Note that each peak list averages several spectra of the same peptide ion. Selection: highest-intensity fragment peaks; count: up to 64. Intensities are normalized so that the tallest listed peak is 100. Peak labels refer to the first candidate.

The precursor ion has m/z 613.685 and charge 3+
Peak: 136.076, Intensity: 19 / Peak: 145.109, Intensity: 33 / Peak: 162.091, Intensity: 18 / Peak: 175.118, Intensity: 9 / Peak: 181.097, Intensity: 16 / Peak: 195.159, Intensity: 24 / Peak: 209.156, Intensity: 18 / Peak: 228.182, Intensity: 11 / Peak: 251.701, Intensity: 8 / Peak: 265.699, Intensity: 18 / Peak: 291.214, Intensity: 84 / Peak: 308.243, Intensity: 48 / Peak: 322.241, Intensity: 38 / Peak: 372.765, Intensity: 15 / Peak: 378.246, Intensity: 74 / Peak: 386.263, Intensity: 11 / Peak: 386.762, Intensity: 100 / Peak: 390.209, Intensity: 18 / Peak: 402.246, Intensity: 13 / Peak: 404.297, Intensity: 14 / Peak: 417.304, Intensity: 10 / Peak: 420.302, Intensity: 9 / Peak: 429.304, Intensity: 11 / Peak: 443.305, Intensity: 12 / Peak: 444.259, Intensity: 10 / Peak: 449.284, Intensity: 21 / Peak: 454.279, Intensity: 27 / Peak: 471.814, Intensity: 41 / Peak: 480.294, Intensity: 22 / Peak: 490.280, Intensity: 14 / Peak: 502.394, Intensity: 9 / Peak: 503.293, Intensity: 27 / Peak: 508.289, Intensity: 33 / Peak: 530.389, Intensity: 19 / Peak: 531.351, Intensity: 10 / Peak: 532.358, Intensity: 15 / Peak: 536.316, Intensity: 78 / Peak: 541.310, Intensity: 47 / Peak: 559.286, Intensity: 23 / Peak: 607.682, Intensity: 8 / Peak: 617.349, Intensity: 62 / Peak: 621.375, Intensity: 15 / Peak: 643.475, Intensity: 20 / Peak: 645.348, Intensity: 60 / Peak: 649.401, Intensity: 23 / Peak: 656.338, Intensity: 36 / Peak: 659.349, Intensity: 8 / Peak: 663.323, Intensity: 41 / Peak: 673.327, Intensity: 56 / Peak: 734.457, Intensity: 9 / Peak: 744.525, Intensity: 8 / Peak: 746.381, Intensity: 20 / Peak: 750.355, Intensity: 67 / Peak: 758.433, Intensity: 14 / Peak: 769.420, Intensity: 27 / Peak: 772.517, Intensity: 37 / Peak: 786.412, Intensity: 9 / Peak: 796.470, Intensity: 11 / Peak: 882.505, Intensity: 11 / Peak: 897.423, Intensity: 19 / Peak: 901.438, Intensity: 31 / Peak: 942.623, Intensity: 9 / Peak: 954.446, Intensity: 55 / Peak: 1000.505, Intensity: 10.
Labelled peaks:
145.11: cleaved tag
175.12: y1
209.16: b1^2+
265.70: b2^2+
322.24: b3^2+
378.25: b4-17^2+
386.76: b4^2+
390.21: y3
417.30: b1
443.31: b5^2+
471.81: b6^2+
502.39: a2
503.29: y4
530.39: b2
607.68: parent-18^3+
643.48: b3
663.32: y5
744.53: a4
750.36: y6
772.52: b4
897.42: y7
942.62: b6
954.45: y8
What it could be:
1. (itraq4)-K(itraq4)LIEIGFSC(cam)LNTR (99%)
Mods: an iTRAQ 4-plex tag on the N-terminus, an iTRAQ 4-plex tag on K1 and carbamidomethylation on C9 | Chemical formula: C76[13C]6H139N21[15N]2O22S | From protein: Glycylpeptide N-tetradecanoyltransferase (NMT, Q8ILW6) | Organism: Plasmodium falciparum | Stretches of unproven order: N11-T12

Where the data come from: The sample was obtained from Plasmodium falciparum. Frag. method: HCD.